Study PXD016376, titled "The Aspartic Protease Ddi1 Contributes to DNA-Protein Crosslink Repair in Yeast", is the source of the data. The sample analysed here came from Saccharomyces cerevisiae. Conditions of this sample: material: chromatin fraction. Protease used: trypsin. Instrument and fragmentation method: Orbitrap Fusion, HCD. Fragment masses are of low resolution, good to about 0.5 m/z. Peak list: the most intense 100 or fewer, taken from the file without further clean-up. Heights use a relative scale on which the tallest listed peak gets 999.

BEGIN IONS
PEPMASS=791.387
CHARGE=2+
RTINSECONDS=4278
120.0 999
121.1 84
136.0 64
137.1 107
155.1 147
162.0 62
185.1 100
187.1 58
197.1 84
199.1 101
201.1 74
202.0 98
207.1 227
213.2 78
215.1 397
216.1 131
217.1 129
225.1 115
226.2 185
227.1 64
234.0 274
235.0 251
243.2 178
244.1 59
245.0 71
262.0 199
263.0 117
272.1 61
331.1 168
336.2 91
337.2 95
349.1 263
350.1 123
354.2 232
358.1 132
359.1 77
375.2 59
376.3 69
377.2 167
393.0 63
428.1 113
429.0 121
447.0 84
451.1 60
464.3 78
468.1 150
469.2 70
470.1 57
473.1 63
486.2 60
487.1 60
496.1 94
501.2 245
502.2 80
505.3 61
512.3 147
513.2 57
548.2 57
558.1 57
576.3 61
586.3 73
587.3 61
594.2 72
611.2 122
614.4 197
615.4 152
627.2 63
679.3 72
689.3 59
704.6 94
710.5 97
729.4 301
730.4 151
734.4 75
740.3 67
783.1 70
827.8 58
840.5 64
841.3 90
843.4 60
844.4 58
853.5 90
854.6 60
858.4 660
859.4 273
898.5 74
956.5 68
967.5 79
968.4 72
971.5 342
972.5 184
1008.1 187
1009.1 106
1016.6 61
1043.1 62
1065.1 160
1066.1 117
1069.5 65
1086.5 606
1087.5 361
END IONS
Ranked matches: {"FSNFDIEDLFQAK[Label:13C(6)15N(2)]": "secure"}
PTMs: a heavy SILAC label on K13 | Formula: C67[13C]6H104N14[15N]2O23 | Bond coverage: 11 of 12 | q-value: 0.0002 | Stretches of unproven order: F1-S2
Identified fragments:
137.1: y1-H2O
155.1: y1
207.1: a2
226.2: y2
235.0: b2
331.1: b3-H2O
336.2: y3-H2O
349.1: b3
354.2: y3
468.1: a4
486.2: y8^2
496.1: b4
501.2: y4
502.2: y4 isotope
594.2: b5-NH3
611.2: b5
614.4: y5
729.4: y6
730.4: y6 isotope
840.5: y7-H2O
858.4: y7
859.4: y7 isotope
968.4: b8
971.5: y8
972.5: y8 isotope
1069.5: y9-NH3
1086.5: y9
1087.5: y9 isotope